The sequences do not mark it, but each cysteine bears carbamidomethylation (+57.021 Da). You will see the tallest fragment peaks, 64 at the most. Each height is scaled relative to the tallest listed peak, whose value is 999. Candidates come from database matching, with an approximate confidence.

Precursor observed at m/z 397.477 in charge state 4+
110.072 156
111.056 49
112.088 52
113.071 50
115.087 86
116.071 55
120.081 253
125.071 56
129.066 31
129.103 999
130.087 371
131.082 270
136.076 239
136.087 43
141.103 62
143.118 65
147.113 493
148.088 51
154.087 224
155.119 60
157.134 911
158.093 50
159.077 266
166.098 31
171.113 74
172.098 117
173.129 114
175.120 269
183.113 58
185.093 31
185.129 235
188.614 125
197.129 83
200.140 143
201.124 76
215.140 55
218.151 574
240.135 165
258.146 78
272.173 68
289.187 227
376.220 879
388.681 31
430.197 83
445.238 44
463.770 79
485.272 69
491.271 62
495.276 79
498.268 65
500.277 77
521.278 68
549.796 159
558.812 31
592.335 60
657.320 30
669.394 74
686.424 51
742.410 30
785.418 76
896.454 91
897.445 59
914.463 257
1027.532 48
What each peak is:
129.103  y1-H2O+
130.087  y1-NH3+
131.082  int(SA-CO)
143.118  int(GI-CO)
147.113  y1+
157.134  a2+
159.077  int(SA)
171.113  int(GI)
185.129  b2+
188.614  y4++
200.140  y2-H2O+
201.124  y2-NH3+
218.151  y2+
240.135  int(EK-H2O)
258.146  int(EK)
289.187  y3+
376.220  y4+
430.197  int(KEDG)
463.770  b8++
485.272  int(IEKN)
549.796  b10++
669.394  b6+
ID: AIEKNLKEDGISAAK
Est. probability: 0.99
Modifications: none; Elemental formula: C68H119N19O24; Theoretical neutral mass: 1585.8675 Da; Explained intensity: 65%; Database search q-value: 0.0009; Order not shown by the fragments: A1-I2, E3-L6, K7-E8, D9-G10

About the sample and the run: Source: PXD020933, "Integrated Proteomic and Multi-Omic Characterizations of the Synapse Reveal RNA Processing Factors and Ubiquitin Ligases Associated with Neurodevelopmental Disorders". Species in the dataset: Homo sapiens and Mus musculus. Conditions of this sample: material: cortex; genotype: wild type; treatment: immunoprecipitation with anti-CUL3; time: adult; extract: immunoprecipitate. Digestion of the proteins employed trypsin. Acquired on Q Exactive with HCD.